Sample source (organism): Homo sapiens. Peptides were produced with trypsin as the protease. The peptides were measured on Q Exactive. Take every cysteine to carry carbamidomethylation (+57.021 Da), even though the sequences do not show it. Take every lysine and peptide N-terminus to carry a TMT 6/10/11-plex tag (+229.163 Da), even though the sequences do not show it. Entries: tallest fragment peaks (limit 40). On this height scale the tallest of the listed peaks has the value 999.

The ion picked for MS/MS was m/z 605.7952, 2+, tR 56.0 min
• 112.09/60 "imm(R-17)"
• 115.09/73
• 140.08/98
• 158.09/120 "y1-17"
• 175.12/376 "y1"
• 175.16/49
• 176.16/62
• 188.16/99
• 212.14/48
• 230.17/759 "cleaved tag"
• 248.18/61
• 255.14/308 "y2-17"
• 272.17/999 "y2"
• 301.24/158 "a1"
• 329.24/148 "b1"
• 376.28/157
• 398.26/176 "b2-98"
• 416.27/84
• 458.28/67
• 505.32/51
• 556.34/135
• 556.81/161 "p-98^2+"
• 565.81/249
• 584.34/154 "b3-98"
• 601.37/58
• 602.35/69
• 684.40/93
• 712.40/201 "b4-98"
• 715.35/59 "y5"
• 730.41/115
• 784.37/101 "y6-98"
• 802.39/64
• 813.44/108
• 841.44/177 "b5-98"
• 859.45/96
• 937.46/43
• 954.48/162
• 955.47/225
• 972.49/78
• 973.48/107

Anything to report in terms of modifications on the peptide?
Yes, it is modified: phosphorylation on S2.

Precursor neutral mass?
It comes to 1209.576 Da, via (m/z − 1.00728) × 2.

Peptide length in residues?
The peptide has 7 residues.

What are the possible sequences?
VS[Phospho]WQEPR, probability 0.99

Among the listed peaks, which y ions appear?
y1, y2 and y5.

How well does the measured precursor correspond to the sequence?
Compared with the calculated m/z (605.7946), the error amounts to +1.0 ppm.